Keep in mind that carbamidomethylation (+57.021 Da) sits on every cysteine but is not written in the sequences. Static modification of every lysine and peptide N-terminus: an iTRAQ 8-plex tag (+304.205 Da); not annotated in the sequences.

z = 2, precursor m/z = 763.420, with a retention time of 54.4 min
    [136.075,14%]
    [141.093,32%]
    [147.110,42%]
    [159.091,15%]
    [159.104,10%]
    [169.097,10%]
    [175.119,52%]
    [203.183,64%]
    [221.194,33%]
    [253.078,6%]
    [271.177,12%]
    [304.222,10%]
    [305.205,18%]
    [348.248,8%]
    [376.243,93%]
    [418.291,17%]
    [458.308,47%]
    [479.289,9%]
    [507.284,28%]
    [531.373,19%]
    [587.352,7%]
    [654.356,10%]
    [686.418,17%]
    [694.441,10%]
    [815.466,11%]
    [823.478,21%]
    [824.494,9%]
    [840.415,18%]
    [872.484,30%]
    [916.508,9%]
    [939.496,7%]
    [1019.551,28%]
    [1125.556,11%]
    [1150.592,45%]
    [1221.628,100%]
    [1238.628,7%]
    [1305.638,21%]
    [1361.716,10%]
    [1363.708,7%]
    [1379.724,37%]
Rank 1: AMFGEVEGLLR, probability 99%
Mods: only the fixed ones
Elemental formula: C61[13C]7H112N17[15N]O19S
Theoretical neutral mass: 1524.8277 Da
Share of listed intensity explained: 36%
Backbone bonds with an ion: 10 of 10
Measured neutral mass: 1524.825 Da
Stretches of unproven order: none
Ions assigned: 175.12 -> y1; 271.18 -> y2-NH3; 458.31 -> y4; 479.29 -> a2; 507.28 -> b2; 587.35 -> y5; 654.36 -> b3; 686.42 -> y6; 815.47 -> y7; 840.42 -> b5; 872.48 -> y8; 939.50 -> b6; 1019.55 -> y9; 1125.56 -> b8; 1150.59 -> y10; 1238.63 -> b9

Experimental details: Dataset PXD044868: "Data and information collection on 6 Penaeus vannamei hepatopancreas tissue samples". Species of origin: Penaeus vannamei. Sample details: material: hepatopancreas; treatment: white spot syndrome virus infection; time: 12 h post infection. Cleavage enzyme: trypsin. The data come from Q Exactive HF.